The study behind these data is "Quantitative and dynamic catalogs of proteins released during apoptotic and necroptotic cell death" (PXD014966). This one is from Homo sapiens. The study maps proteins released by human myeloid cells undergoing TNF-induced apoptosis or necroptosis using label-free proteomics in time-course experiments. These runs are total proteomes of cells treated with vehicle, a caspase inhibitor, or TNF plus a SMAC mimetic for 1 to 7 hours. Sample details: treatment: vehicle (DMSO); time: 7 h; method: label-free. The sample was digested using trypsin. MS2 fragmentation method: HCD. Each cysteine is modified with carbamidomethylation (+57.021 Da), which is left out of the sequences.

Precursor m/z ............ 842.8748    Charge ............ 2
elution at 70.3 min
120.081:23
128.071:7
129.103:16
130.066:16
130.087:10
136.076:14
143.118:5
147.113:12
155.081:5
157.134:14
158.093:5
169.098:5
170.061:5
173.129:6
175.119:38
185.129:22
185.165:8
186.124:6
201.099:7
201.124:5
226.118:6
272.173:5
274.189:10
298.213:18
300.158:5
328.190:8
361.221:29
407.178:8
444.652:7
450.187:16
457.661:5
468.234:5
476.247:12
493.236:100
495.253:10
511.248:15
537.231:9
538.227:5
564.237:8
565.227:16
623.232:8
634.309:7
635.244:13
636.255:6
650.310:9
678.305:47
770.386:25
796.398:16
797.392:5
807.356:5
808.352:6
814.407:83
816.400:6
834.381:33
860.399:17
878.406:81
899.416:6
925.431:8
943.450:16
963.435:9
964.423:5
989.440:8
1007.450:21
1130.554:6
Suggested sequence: AILVDLEPGTM[Oxidation]DSVR plus an iron(III) ion in place of three protons (+52.911 Da), site not determined
Conf.: very likely, 85%
Other possibilities: something unlisted (long shot, 15%)
Measured neutral mass: 1683.735 Da
Identified fragments: a_2 (157.134), y_1-NH3 (158.093), y_1 (175.119), b_2 (185.129), y_2 (274.189), b_3 (298.213), y_3 (361.221), y_4 (476.247), b_5 (565.227), a_6 (650.310), b_6 (678.305), b_7 (807.356), y_8-CH4SO (814.407), y_8-H2O (860.399), y_8 (878.406), y_9-CH4SO (943.450), y_9-H2O (989.440), y_9 (1007.450)